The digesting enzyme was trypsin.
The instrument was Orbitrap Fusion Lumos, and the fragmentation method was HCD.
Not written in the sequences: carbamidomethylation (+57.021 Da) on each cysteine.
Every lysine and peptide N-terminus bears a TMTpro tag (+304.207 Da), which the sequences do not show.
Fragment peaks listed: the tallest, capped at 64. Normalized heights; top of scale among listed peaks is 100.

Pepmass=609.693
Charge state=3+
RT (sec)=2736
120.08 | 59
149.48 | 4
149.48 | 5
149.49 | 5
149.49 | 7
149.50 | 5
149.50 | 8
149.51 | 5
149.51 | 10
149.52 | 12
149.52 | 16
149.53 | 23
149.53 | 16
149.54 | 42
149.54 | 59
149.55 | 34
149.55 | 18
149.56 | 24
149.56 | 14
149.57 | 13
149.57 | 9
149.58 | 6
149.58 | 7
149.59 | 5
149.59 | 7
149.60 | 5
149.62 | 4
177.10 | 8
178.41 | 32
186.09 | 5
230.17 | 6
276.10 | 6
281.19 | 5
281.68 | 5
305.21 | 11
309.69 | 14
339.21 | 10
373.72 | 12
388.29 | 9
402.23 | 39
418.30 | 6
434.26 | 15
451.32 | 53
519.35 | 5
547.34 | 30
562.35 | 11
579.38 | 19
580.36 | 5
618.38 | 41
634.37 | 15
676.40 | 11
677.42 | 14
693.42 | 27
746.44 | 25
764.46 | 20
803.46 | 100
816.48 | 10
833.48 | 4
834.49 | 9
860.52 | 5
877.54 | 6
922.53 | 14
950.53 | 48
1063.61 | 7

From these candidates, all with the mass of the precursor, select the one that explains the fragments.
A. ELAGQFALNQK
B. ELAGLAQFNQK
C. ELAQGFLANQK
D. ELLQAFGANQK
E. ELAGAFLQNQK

(C)
b and y ions that find a matching peak: 9 for A, 6 for B, 12 for C, 7 for D and 7 for E.

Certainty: very strong, 99%
Ions assigned:
451.32	y1
579.38	y2
693.42	y3
764.46	y4
877.54	y5
434.26	b1
547.34	b2
618.38	b3
746.44	b4
803.46	b5
950.53	b6
1063.61	b7
562.35	y2-NH3
281.68	y2-NH3^2+
676.40	y3-NH3
860.52	y5-NH3
519.35	a2
922.53	a6
186.09	int. QG
120.08	imm. F
305.21	intact tag